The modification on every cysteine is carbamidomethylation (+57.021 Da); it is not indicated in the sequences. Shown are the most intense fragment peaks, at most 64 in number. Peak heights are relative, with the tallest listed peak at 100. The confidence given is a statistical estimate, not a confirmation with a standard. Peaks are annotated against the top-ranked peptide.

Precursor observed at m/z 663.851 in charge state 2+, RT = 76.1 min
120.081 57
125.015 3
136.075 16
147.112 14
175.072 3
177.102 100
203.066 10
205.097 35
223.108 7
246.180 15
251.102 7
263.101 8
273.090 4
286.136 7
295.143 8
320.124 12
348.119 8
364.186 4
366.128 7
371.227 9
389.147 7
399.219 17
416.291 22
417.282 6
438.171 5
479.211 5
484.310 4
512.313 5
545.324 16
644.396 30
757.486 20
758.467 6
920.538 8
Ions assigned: {"y1": 147.112, "y2": 246.180, "y4": 416.291, "y5": 545.324, "y6": 644.396, "y7": 757.486, "y8": 920.538, "b2": 205.097, "b3": 320.124, "b4-18": 389.147, "a2": 177.102, "internal DS-28": 175.072, "internal DS": 203.066, "internal SY-28": 223.108, "internal SY": 251.102, "internal FD": 263.101, "internal VEG": 286.136, "internal DSY-18": 348.119, "internal SYI": 364.186, "internal DSY": 366.128, "internal DSYI": 479.211, "immonium F": 120.081, "immonium Y": 136.075}
Peptide matches: {"GFDSYIVEGLVK": "99%"}
PTMs: none
Cleavages seen: 9 of 11
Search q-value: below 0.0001
Species: Streptococcus pneumoniae
Precursor neutral mass: 1325.687 Da

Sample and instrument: The study covers Streptococcus pneumoniae TIGR4 and Streptococcus pneumoniae D39. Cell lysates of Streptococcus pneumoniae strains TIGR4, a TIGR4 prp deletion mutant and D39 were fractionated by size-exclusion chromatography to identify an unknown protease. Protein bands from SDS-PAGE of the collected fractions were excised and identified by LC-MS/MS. For digestion, trypsin was used. These spectra were measured on Q Exactive HF.